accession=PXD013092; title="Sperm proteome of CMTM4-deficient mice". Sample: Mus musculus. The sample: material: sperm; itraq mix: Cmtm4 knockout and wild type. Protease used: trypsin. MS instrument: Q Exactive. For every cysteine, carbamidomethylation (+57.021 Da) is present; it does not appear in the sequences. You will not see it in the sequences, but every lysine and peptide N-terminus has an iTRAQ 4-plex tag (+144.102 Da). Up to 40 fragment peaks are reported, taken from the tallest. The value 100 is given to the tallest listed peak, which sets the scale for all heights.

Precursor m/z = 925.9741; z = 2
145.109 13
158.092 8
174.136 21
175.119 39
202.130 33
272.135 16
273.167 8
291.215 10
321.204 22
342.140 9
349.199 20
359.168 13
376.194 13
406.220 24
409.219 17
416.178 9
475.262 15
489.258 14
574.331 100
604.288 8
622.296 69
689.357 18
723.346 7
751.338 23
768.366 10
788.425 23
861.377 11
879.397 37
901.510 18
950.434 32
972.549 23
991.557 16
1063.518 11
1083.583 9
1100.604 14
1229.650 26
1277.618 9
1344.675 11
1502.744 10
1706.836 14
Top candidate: GFGTDEQAIVDVVSNR
Match probability: 99%
Other candidates: n/a
Modifications: only the fixed ones
Chemical formula: C76[13C]3H127N22[15N]O28
Precursor error: +2.4 ppm
Bonds covered: 14 of 15
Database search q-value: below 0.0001
Measured neutral mass: 1849.934 Da
Order not shown by the fragments: S14-N15
Peak labels: whole tag 145.109, y1-NH3 158.092, a1 174.136, y1 175.119, b1 202.130, y2-NH3 272.135, a2 321.204, b2 349.199, y3-NH3 359.168, y3 376.194, b3 406.220, y4 475.262, b4-H2O 489.258, y5 574.331, b5-H2O 604.288, b5 622.296, y6 689.357, a6 723.346, b6 751.338, y7 788.425, b7 879.397, y8 901.510, b8 950.434, y9 972.549, b9 1063.518, y10-NH3 1083.583, y10 1100.604, y11 1229.650, b11 1277.618, y12 1344.675, y14 1502.744